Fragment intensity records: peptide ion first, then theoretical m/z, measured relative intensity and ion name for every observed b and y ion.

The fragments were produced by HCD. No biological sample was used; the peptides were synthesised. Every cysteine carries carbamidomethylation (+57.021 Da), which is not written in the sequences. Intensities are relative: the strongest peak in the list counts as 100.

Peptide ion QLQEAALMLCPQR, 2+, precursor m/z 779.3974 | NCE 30
• 175.119	14 (y1+)
• 242.150	27 (b2+)
• 370.208	17 (b3+)
• 400.230	49 (y3+)
• 499.251	4 (b4+)
• 560.261	57 (y4+)
• 641.325	8 (b6+)
• 673.345	50 (y5+)
• 754.409	3 (b7+)
• 804.385	88 (y6+)
• 917.470	94 (y7+)
• 988.507	100 (y8+)
• 1059.544	89 (y9+)
• 1188.586	68 (y10+)
• 1316.645	70 (y11+)
• 1429.729	3 (y12+)

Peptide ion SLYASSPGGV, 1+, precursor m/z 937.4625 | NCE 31
• 201.123	5 (b2+)
• 232.129	3 (y3+)
• 329.182	100 (y4+)
• 364.187	20 (b3+)
• 416.214	22 (y5+)
• 435.224	8 (b4+)
• 522.256	2 (b5+)
• 609.288	2 (b6+)

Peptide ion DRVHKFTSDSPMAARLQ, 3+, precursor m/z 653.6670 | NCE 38
• 147.076	81 (y1+)
• 254.635	6 (b4++)
• 260.160	11 (y2+)
• 272.135	22 (b2+)
• 318.682	39 (b5++)
• 371.204	9 (b3+)
• 392.217	38 (b6++)
• 393.718	16 (y7++)
• 416.262	7 (y3+)
• 442.741	8 (b7++)
• 486.257	11 (b8++)
• 487.299	23 (y4+)
• 508.263	83 (b4+)
• 543.770	10 (b9++)
• 558.336	81 (y5+)
• 587.286	7 (b10++)
• 635.812	5 (b11++)
• 636.358	29 (b5+)
• 689.376	65 (y6+)
• 783.426	7 (b6+)
• 786.429	100 (y7+)
• 873.461	51 (y8+)
• 971.506	5 (b8+)
• 988.488	16 (y9+)
• 1075.520	16 (y10+)
• 1086.533	11 (b9+)
• 1176.568	11 (y11+)
• 1323.636	3 (y12+)